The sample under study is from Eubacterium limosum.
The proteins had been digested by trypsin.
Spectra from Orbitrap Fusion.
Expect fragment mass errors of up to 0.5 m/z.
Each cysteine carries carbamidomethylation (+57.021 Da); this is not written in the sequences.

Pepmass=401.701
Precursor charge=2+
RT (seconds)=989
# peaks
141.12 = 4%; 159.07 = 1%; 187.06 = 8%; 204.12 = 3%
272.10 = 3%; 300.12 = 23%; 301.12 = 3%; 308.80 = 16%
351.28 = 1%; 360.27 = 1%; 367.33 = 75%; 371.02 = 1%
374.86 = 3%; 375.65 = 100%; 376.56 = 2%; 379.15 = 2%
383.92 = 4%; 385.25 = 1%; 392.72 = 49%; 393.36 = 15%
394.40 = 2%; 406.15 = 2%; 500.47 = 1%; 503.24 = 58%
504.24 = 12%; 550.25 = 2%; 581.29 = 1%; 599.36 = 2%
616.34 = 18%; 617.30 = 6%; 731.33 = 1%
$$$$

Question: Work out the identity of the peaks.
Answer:
204.12,y2
503.24,y5
616.34,y6
308.80,y6++
187.06,b2
300.12,b3
379.15,b4-H2O
581.29,b6-H2O
159.07,a2
272.10,a3
392.72,precursor-H2O++
504.24,y5 iso1
617.30,y6 iso1

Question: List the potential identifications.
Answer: ADLPSDGK [almost certain, 99%]